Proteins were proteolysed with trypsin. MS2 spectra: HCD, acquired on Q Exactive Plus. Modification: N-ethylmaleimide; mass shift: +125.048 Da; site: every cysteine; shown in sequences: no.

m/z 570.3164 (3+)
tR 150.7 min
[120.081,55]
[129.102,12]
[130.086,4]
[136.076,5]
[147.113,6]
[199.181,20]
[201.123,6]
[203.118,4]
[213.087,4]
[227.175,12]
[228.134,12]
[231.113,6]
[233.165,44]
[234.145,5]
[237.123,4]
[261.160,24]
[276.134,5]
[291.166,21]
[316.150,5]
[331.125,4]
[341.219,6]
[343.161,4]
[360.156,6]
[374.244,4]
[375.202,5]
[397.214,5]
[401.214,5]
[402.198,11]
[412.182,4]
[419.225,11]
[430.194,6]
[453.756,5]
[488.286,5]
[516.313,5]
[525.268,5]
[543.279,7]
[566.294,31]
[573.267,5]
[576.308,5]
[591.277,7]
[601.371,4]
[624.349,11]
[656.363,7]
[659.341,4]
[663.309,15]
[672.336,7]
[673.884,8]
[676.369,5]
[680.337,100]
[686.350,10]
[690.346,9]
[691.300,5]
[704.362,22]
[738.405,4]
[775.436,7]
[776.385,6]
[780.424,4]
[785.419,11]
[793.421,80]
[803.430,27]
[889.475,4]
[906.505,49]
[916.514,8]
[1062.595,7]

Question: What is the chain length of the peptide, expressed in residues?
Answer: 16 amino acid residues.

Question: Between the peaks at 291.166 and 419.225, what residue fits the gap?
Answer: It works out to 128.059, which fits glutamine (Q) (residue mass 128.059).

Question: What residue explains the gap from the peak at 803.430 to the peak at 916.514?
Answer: The distance between the peaks is 113.084, which fits the residue mass of leucine or isoleucine (L/I), 113.084.

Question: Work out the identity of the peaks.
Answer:
147.113	y1
234.145	y2
291.166	y3
419.225	y4
566.294	y5
680.337	y6
793.421	y7
397.214	y7(2+)
906.505	y8
453.756	y8(2+)
1062.595	y10
261.160	b2
374.244	b3
576.308	b5
704.362	b7
803.430	b8
916.514	b9
129.102	y1-H2O
130.086	y1-NH3
401.214	y4-H2O
402.198	y4-NH3
663.309	y6-NH3
889.475	y8-NH3
659.341	y13-H2O(2+)
686.350	b7-H2O
785.419	b8-H2O
233.165	a2
676.369	a7
775.436	a8
199.181	int LL-CO
201.123	int LS
227.175	int LL
228.134	int LN
276.134	int FQ
316.150	int LSD
331.125	int SDAG
341.219	int LLN
343.161	int DAGV
375.202	int LNF
488.286	int LLNF
120.081	imm F

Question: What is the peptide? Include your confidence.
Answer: FLLSDAGVLLNFQGSK [0.99]

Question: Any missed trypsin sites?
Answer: The peptide contains none.

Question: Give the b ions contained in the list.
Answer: b2, b3, b5, b7, b8 and b9.

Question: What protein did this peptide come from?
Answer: Nicalin (CG4972, Q8MZ34), residues 271 to 286; it is shared, with other genes numbering 1.

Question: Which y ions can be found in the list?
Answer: y1, y2, y3, y4, y5, y6, y7, y8 and y10.